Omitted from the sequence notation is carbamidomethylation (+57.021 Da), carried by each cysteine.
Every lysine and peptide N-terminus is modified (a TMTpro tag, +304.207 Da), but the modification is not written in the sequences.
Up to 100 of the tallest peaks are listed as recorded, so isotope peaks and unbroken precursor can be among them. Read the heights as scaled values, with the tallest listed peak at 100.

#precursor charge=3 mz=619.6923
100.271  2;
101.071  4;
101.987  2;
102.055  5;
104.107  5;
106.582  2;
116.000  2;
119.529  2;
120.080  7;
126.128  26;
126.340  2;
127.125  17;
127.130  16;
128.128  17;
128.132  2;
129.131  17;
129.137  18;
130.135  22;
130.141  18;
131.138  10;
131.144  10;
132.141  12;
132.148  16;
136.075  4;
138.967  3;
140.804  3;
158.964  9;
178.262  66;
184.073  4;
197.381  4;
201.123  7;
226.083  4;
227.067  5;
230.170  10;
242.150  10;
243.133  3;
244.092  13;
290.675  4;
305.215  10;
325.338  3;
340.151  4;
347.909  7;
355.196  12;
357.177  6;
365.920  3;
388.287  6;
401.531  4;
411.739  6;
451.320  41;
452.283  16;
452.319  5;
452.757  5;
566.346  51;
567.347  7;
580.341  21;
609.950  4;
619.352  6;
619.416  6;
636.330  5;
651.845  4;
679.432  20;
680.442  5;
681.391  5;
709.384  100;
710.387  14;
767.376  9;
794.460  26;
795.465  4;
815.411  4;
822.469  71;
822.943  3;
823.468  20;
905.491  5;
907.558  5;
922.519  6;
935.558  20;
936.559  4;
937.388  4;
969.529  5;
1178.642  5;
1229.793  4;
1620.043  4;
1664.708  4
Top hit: FQELLQDLDK
Confidence in the match: 99%
Other possibilities: none found
Modified residues: only the fixed ones
Mass error: +0.5 ppm
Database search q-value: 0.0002
Protein match: Large ribosomal subunit protein mL64 (Gadd45gip1, Q9CR59)
Organism: Mus musculus
Measured neutral mass: 1856.055 Da
Residues the ladder does not order: none
Ion assignments: 451.320: y1 | 566.346: y2 | 679.432: y3 | 794.460: y4 | 922.519: y5 | 452.283: b1 | 580.341: b2 | 709.384: b3 | 822.469: b4 | 935.558: b5 | 1178.642: b7 | 905.491: y5-NH3 | 452.757: y5-H2O++ | 681.391: a3 | 907.558: a5 | 242.150: internal LQ | 243.133: internal EL | 244.092: internal QD | 357.177: internal LQD | 101.071: Imm-Q | 102.055: Imm-E | 120.080: Imm-F | 305.215: tag ion | 126.128: tag reporter | 127.125: tag reporter | 127.130: tag reporter | 128.128: tag reporter | 128.132: tag reporter | 129.131: tag reporter | 129.137: tag reporter | 130.135: tag reporter | 130.141: tag reporter | 131.138: tag reporter | 131.144: tag reporter | 132.141: tag reporter | 132.148: tag reporter | 452.319: y1 iso1 | 567.347: y2 iso1 | 680.442: y3 iso1 | 710.387: b3 iso1 | 795.465: y4 iso1 | 823.468: b4 iso1 | 936.559: b5 iso1

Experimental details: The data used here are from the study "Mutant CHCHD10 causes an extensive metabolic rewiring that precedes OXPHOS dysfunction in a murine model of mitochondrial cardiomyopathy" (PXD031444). Species of origin: Mus musculus. Conditions of this sample: material: heart. Cleavage enzyme: trypsin. These are HCD spectra acquired on Orbitrap Fusion Lumos.